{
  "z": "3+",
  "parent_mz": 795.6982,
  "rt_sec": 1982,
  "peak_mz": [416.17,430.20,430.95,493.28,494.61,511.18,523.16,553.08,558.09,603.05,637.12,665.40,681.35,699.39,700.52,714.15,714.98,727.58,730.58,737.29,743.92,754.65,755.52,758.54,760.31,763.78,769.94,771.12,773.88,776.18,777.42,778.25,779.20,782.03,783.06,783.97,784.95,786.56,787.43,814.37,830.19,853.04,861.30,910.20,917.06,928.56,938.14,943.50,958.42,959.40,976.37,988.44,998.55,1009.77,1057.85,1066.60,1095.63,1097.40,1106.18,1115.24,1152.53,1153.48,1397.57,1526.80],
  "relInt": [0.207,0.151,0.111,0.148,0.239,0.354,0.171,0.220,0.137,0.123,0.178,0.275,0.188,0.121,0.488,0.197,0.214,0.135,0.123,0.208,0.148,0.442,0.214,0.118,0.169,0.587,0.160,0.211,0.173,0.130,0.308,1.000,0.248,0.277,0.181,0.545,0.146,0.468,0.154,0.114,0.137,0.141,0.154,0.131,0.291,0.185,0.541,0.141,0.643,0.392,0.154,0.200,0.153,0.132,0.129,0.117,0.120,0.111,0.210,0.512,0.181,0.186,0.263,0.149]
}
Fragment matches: 681.35 (y5) | 958.42 (y7 +YN) | 1152.53 (y9 +GH) | 1397.57 (y12 +GST) | 699.39 (y12^2) | 763.78 (y13^2 +E) | 861.30 (y14^2 +H[Carbamidomethyl]) | 938.14 (y16^2 +PG) | 1066.60 (y19^2 +GAE) | 1115.24 (y20^2 +P) | 743.92 (y20^3) | 511.18 (b5) | 665.40 (b7 +PG) | 430.20 (b8^2 +H[Carbamidomethyl]) | 988.44 (b9 +E) | 494.61 (b9^2) | 523.16 (b10^2 +G) | 714.15 (b14^2) | 853.04 (b16^2 +YN) | 917.06 (b17^2 +Q) | 998.55 (b18^2 +Y) | 493.28 (b5-H2O) | 1106.18 (b20^2 or y20-H2O^2) | 959.40 (y7 iso1)
Interpretation: RPGAEPGH[Carbamidomethyl]EGSTGHYNQYSQR [0.75]
Precursor neutral mass: 2384.073 Da

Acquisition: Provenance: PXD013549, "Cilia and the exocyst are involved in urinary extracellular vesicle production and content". Origin (species): Canis lupus familiaris. Recorded for this sample: strain: MDCK; material: extracellular vesicles from conditioned medium; medium: MEM with 5% exosome-depleted FBS; extract: ultracentrifugation pellet, tryptic digest. Digestion enzyme: trypsin. The experiment used LTQ Orbitrap Elite as its mass spectrometer. The fragment scans are low resolution (about ±0.5 m/z).